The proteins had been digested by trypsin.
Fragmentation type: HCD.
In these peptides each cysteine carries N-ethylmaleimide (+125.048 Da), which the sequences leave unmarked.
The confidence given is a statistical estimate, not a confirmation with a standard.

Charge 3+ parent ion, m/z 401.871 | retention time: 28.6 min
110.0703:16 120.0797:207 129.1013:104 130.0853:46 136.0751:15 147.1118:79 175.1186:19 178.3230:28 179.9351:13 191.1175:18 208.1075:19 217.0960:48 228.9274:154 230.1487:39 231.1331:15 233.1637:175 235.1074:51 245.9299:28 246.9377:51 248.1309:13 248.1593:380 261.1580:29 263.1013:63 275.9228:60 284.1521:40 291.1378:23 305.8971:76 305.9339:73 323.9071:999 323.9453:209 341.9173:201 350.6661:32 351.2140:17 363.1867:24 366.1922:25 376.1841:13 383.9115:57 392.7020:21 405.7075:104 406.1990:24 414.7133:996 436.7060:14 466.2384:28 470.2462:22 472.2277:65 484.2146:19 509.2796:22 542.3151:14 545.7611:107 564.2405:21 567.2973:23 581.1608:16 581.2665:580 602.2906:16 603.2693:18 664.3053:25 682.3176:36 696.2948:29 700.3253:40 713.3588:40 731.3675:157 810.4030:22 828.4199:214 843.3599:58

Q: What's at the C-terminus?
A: Lysine (K)

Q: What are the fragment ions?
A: 147.1118 [y1 +K] | 248.1593 [y2 +T] | 363.1867 [y3 +D] | 731.3675 [y6 +PRD] | 366.1922 [y6(2+)] | 828.4199 [y7 +P] | 414.7133 [y7(2+)] | 472.2277 [y8(2+) +D] | 545.7611 [y9(2+) +F] | 261.1580 [b2 +IF] | 376.1841 [b3 +D] | 129.1013 [y1-18] | 130.0853 [y1-17] | 230.1487 [y2-18] | 231.1331 [y2-17] | 713.3588 [y6-18] | 810.4030 [y7-18] | 405.7075 [y7-18(2+)] | 406.1990 [y7-17(2+)] | 233.1637 [a2] | 235.1074 [int(FD-28)] | 263.1013 [int(FD)] | 351.2140 [int(PPR)] | 466.2384 [int(DPPR)] | 484.2146 [int(PRDD)] | 581.2665 [int(PPRDD)] | 682.3176 [int(PPRDDT)] | 120.0797 [Imm-F]

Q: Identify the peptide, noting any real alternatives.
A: IFDPPRDDTK - 0.99

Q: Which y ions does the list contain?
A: y1, y2, y3, y6, y7, y8 and y9.

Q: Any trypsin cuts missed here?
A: No cut occurred after R6, so the count is 1.

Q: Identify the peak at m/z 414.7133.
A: For m/z 414.7133, the assignment is y7(2+): the last 7 residues (PPRDDTK), charge 2+.